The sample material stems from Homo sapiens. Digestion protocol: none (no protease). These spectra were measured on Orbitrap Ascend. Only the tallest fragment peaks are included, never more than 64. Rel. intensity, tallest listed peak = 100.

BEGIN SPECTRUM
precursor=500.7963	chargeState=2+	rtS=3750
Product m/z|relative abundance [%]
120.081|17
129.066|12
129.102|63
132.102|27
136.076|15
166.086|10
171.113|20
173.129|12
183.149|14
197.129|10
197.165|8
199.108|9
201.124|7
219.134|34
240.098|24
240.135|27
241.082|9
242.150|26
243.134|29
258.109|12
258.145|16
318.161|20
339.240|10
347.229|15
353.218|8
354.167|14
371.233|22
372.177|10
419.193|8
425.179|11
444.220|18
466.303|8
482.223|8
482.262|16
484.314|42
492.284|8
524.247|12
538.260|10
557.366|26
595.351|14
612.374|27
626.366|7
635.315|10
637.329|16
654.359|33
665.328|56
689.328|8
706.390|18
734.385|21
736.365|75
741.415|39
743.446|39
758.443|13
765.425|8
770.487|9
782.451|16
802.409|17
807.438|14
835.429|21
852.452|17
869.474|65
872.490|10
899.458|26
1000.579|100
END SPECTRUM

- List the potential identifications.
    KEWPIKSL (0.99)

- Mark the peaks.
  132.102 -> y1 | 201.124 -> y2-H2O | 219.134 -> y2 | 240.135 -> b2-H2O | 258.145 -> b2 | 339.240 -> int. PIK | 347.229 -> y3 | 444.220 -> b3 | 492.284 -> precursor-NH3^2+ | 524.247 -> b4-NH3 | 557.366 -> y5 | 626.366 -> a5 | 637.329 -> b5-NH3 | 654.359 -> b5 | 743.446 -> y6 | 765.425 -> b6-NH3 | 782.451 -> b6 | 872.490 -> y7 | 1000.579 -> precursor
Likely also present: TPISEHAVF, charge 2, m/z 500.76; its peaks: 166.086 -> y1 | 199.108 -> b2 | 665.328 -> b6 | 689.328 -> y6 | 736.365 -> b7 | 802.409 -> y7 | 835.429 -> b8 | 899.458 -> y8